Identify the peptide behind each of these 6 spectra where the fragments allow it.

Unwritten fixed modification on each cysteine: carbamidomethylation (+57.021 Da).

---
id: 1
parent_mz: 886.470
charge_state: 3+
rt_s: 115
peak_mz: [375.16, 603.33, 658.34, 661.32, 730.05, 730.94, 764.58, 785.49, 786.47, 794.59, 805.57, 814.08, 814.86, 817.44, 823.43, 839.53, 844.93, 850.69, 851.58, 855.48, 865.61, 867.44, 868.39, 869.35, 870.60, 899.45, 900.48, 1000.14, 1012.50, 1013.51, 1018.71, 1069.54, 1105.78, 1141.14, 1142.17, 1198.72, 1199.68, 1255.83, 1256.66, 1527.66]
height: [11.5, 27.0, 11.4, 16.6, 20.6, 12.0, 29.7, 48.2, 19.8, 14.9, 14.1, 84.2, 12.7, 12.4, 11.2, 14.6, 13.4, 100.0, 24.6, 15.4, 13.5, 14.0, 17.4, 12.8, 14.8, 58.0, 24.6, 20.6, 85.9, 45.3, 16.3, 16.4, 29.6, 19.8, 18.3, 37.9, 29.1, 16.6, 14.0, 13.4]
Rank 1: LFSVPN(+0.98)PGAAEDFLSVINPESLVIK
Probability: 55%
Other possibilities: LFSVPNPGAAEDFLSVINPESLVIK at M+1, probability 5%
Deamidation and a 13C precursor both add about 1 Da.
Matched peaks, taking the likeliest candidate: 785.49 [y7], 899.45 [y8], 1012.50 [y9], 1198.72 [y11], 730.05 [y13++], 1000.14 [y19++], 823.43 [b16++], 867.44 [b9-NH3], 1141.14 [b22-H2O++], 786.47 [y7 M+1], 900.48 [y8 M+1], 1013.51 [y9 M+1], 1199.68 [y11 M+1]

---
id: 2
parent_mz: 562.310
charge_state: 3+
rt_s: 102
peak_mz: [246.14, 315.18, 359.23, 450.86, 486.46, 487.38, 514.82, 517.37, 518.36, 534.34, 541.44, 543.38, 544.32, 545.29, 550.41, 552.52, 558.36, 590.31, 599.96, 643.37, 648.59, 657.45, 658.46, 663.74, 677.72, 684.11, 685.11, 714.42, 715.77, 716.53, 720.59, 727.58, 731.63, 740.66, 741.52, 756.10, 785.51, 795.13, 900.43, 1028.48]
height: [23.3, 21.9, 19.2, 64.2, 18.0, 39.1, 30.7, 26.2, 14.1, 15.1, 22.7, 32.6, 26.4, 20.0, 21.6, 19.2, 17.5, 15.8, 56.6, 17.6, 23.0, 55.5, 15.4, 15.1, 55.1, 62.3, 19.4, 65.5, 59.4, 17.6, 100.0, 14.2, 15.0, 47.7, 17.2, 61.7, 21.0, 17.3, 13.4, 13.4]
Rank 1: (+26.02)-IFADLGAWQVAQLAR
Probability: 65%
Matched peaks: 246.14 [y2], 359.23 [y3], 487.38 [y4], 558.36 [y5], 657.45 [y6], 785.51 [y7], 486.46 [y8++], 550.41 [y10++], 643.37 [b6], 714.42 [b7], 900.43 [b8], 450.86 [b8++], 1028.48 [b9], 514.82 [b9++], 599.96 [b11++], 720.59 [b13++], 756.10 [b14++], 541.44 [y5-NH3 or y10-H2O++], 658.46 [y6 M+1]

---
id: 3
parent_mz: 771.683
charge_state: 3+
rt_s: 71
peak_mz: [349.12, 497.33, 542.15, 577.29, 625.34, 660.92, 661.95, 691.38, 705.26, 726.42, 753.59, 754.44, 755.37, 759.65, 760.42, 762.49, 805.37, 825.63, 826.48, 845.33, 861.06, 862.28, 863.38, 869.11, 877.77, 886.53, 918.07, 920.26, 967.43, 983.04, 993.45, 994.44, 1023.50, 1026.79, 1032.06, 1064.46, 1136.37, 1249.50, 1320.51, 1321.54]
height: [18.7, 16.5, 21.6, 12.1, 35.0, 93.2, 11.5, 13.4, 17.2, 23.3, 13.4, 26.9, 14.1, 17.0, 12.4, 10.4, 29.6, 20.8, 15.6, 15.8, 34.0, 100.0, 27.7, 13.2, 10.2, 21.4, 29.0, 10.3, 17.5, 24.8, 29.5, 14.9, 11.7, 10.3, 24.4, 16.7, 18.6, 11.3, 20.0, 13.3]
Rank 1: N(+0.98)GANAIYSGASEIAMGNNDLSSR
Probability: 80%
Other possibilities: NGAN(+0.98)AIYSGASEIAMGNNDLSSR, probability 15%
The site of the modification is ambiguous.
Matched peaks, taking the likeliest candidate: 349.12 [y3], 577.29 [y5], 691.38 [y6], 805.37 [y7], 862.28 [y8], 993.45 [y9], 497.33 [y9++], 1064.46 [y10], 886.53 [y17++], 542.15 [b6], 705.26 [b7], 920.26 [b10], 1136.37 [b12], 1249.50 [b13], 625.34 [b13++], 1320.51 [b14], 660.92 [b14++], 726.42 [b15++], 869.11 [b18++], 983.04 [b20++], 845.33 [y8-NH3], 863.38 [y8 M+1], 994.44 [y9 M+1], 1321.54 [b14 M+1]

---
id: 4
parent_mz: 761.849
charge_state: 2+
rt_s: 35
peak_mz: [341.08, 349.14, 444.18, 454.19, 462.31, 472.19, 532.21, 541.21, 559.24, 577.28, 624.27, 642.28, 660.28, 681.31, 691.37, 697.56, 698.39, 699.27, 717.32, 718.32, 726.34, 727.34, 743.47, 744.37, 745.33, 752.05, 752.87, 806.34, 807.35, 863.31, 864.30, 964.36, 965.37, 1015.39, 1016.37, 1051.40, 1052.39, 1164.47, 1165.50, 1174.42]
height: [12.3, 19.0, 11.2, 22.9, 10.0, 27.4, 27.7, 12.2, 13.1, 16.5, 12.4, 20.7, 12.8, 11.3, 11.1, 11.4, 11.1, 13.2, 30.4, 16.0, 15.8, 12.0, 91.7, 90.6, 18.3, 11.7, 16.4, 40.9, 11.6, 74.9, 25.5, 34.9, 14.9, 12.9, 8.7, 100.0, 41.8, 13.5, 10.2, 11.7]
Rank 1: GATEISTGN(+0.98)NDLSSR
Probability: 85%
Other possibilities: GATEISTGNN(+0.98)DLSSR, probability 15%
The site of the modification is ambiguous.
PTMs: deamidation on N9
Elemental formula: C59H99N19O28
Calculated monoisotopic mass: 1521.6907 Da
Matched intensity: 66%
Matched peaks, taking the likeliest candidate: 349.14 [y3], 462.31 [y4], 577.28 [y5], 691.37 [y6], 806.34 [y7], 863.31 [y8], 964.36 [y9], 1051.40 [y10], 1164.47 [y11], 472.19 [b5], 559.24 [b6], 660.28 [b7], 717.32 [b8], 1174.42 [b12], 341.08 [b4-H2O], 454.19 [b5-H2O], 541.21 [b6-H2O], 642.28 [b7-H2O], 699.27 [b8-H2O], 444.18 [a5 or y4-H2O], 752.87 [p-H2O++], 718.32 [b8 M+1], 807.35 [y7 M+1], 864.30 [y8 M+1], 965.37 [y9 M+1], 1052.39 [y10 M+1], 1165.50 [y11 M+1]

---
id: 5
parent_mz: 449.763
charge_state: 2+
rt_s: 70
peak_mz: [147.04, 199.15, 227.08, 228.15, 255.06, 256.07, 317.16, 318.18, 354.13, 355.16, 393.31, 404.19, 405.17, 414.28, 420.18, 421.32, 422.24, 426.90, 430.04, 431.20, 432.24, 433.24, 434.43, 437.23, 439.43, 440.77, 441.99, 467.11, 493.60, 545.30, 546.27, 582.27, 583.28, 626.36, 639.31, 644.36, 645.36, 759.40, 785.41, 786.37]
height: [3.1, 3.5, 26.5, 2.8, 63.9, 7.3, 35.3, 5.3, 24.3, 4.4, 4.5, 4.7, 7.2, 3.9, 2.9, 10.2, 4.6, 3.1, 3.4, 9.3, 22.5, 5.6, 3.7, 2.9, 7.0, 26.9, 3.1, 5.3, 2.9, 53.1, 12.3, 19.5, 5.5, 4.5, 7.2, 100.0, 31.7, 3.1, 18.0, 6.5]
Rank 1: (+26.02)-LDVLDGLK
Probability: 75%
Matched peaks: 147.04 [y1], 317.16 [y3], 432.24 [y4], 545.30 [y5], 644.36 [y6], 759.40 [y7], 255.06 [b2], 354.13 [b3], 467.11 [b4], 582.27 [b5], 639.31 [b6], 414.28 [y4-H2O], 626.36 [y6-H2O], 227.08 [a2], 440.77 [p-H2O++], 355.16 [b3 M+1], 433.24 [y4 M+1], 546.27 [y5 M+1], 583.28 [b5 M+1], 645.36 [y6 M+1]

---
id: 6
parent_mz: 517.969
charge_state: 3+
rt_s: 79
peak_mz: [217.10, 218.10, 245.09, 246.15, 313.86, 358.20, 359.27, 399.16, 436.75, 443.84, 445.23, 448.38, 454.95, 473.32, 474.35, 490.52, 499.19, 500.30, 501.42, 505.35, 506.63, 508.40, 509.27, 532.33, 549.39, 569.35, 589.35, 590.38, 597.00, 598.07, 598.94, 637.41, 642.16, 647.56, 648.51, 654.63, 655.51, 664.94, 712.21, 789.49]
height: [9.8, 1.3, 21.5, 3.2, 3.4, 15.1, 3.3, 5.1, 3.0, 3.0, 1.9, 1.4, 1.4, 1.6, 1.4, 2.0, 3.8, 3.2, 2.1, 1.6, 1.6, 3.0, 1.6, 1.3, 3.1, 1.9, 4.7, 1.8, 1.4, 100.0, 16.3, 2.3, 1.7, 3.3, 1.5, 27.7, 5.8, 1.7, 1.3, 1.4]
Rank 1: (+26.02)-AFLPGSLVDVRPVR
Probability: 35%
Matched peaks: 313.86 [y5++], 549.39 [y10++], 598.07 [y11++], 399.16 [y11+++], 654.63 [y12++], 436.75 [y12+++], 245.09 [b2], 358.20 [b3], 217.10 [a2], 359.27 [b3 M+1]

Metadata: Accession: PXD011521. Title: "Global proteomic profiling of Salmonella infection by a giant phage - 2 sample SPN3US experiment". Peptides were produced with trypsin as the protease. Instrument: LTQ Orbitrap Velos. The fragment scans are low resolution (about ±0.5 m/z).